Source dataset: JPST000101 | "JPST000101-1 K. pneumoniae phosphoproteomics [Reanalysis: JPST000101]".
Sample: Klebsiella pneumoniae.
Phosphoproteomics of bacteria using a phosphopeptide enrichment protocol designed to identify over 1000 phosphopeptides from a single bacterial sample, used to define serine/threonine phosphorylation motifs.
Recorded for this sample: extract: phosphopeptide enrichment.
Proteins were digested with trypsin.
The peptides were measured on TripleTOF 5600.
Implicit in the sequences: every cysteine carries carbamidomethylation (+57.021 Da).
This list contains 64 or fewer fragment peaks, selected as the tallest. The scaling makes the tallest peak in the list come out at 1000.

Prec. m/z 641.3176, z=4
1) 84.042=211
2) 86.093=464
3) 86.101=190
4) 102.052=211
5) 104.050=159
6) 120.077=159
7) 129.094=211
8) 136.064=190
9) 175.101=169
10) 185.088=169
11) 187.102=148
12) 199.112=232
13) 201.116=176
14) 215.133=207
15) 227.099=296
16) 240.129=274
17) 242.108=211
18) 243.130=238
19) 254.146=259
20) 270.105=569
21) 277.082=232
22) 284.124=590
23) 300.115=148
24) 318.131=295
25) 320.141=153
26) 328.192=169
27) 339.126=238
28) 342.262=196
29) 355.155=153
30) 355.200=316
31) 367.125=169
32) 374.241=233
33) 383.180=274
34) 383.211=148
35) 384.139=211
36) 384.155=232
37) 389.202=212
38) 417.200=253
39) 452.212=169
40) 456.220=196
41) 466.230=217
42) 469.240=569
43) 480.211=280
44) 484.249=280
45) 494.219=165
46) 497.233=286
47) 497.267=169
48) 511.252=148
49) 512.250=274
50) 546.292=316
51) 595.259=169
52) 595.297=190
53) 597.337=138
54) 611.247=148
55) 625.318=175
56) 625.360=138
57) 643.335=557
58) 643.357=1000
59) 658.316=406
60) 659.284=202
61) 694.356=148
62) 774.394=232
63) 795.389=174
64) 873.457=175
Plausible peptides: {"TTDVTGTIELPEGVEM(ox)VMPGDNIK": 0.90}
Intensity explained: 12%
Backbone bonds with an ion: 6 of 23
Protein: Elongation factor Tu (tufA, A6TEX7)
Species: Klebsiella pneumoniae
Precursor neutral mass: 2561.241 Da
Stretches of unproven order: T1-D3, T5-M16, M18-P19, G20-D21, N22-K24
What each peak is:
m/z 318.13: b3
m/z 374.24: y3
m/z 389.20: a4
m/z 417.20: b4
m/z 546.29: y5
m/z 625.32: prec-64^4+
m/z 774.39: y7
m/z 873.46: y8